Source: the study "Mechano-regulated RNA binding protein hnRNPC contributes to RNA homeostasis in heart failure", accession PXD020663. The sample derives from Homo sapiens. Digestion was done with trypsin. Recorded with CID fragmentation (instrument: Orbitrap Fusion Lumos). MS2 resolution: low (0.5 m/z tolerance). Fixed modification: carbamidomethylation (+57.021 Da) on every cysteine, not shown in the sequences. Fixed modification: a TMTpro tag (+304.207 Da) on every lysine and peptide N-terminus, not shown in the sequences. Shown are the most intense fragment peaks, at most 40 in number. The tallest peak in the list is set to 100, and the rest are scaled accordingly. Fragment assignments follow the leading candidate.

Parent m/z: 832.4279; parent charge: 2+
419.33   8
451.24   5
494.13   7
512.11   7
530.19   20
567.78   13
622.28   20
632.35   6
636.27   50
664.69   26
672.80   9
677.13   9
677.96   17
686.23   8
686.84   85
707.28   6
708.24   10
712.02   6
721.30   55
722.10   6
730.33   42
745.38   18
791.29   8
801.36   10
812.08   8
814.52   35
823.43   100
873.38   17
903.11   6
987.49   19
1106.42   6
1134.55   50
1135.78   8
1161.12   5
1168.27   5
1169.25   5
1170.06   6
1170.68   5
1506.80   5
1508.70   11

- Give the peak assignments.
  precursor-H2O²⁺ at 823.43, b9²⁺ at 686.84, b10-H2O²⁺ at 721.30, b8²⁺ at 636.27, b7 at 1134.55, b10²⁺ at 730.33, y4 at 530.19, b6 at 987.49, b4 at 745.38, b9-H2O²⁺ at 677.96, b5 at 873.38, y5 at 677.13, b1 at 419.33, y6 at 791.29, y4-H2O at 512.11, b3 at 632.35, y7-H2O²⁺ at 451.24

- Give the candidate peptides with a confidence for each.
  NVNIQNFHTSW (confident, 99%)

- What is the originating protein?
  Alpha-actinin-2 (ACTN2, P35609), residues 170 to 180.

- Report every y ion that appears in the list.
  y4, y5 and y6.

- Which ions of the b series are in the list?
  b1, b3, b4, b5, b6, b7, b8, b9 and b10.